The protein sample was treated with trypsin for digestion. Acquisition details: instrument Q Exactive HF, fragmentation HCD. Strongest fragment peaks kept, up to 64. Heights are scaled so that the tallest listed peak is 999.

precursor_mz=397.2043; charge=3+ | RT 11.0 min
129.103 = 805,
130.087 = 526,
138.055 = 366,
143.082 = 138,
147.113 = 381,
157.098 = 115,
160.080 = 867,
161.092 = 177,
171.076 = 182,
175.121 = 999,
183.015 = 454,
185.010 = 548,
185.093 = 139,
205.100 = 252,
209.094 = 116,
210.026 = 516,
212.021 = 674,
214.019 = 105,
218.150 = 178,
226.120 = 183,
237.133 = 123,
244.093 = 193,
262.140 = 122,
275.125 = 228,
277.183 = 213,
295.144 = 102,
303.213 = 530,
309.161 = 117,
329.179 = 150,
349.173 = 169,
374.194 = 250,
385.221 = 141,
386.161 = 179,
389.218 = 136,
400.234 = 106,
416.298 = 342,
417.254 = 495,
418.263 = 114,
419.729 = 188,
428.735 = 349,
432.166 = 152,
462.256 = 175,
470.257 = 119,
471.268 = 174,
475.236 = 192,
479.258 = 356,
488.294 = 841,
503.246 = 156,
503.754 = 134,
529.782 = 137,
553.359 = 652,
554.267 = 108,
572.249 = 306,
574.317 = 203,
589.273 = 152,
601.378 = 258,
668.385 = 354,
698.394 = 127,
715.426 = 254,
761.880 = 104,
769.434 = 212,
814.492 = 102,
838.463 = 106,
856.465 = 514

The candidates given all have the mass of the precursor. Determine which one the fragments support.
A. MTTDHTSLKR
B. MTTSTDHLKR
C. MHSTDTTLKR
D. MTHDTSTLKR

B; MTTSTDHLKR. Ion types: b and y; matched: 7 for A, 12 for B, 4 for C and 5 for D.

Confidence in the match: 99%
Interpreted peaks: 175.121 [y1] | 205.100 [a2] | 277.183 [y4(2+)] | 303.213 [y2] | 385.221 [y6(2+)] | 416.298 [y3] | 419.729 [y7-H2O(2+)] | 428.735 [y7(2+)] | 470.257 [y8-H2O(2+)] | 479.258 [y8(2+)] | 529.782 [y9(2+)] | 553.359 [y4] | 668.385 [y5] | 769.434 [y6] | 838.463 [y7-H2O] | 856.465 [y7]
Likely interfering peptide: KC[Carbamidomethyl]SVNLANKR/3 at m/z 397.22, with 417.254 [y3] | 475.236 [b4] | 488.294 [y4] | 589.273 [b5] | 601.378 [y5] | 715.426 [y6] | 814.492 [y7]